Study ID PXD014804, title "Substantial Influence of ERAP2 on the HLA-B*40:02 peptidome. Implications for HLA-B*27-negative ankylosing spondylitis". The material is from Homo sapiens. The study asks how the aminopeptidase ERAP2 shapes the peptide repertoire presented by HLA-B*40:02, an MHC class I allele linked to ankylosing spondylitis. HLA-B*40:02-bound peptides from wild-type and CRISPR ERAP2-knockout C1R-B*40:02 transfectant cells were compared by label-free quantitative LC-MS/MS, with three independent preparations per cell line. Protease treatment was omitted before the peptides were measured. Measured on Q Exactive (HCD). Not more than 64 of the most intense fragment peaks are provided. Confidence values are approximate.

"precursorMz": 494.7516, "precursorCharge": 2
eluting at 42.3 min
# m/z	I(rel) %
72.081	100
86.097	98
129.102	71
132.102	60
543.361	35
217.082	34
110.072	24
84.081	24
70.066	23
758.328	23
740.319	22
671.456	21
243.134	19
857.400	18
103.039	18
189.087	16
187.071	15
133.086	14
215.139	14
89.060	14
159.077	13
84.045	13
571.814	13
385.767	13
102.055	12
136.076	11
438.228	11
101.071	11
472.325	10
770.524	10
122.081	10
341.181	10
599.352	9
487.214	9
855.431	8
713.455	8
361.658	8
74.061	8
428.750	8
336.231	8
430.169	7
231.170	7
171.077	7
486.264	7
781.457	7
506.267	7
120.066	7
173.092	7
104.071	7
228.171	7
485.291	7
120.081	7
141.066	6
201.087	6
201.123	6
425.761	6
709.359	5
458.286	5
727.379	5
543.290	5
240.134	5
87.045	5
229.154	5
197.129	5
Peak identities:
- y(1)+ +L, 132.102
- y(2)+ +V, 231.170
- b(4)+, 487.214
- b(7)+ +PSS, 758.328
- b(8)+ +V, 857.400
- b(2)-H2O+, 240.134
- b(7)-H2O+, 740.319
- immonium P, 70.066
- immonium V, 72.081
- immonium E-H2O, 84.045
- immonium K-NH3, 84.081
- immonium L/I, 86.097
- immonium E, 102.055
ID: KENDPSSVL
Est. probability: 0.90
Chemical formula: C41H69N11O17 | Calculated monoisotopic mass: 987.4873 Da | Mass error: +1.4 ppm | Share of listed intensity explained: 41% | Bond coverage: 3 of 8 | Precursor neutral mass: 987.489 Da | Stretches of unproven order: K1-D4, P5-S7
Probably co-isolated: SEVKALIRA (2+, m/z 493.80): b(2)+ 217.082, y(4)+ 472.325, y(5)+ 543.361, y(6)+ 671.456, y(7)+ 770.524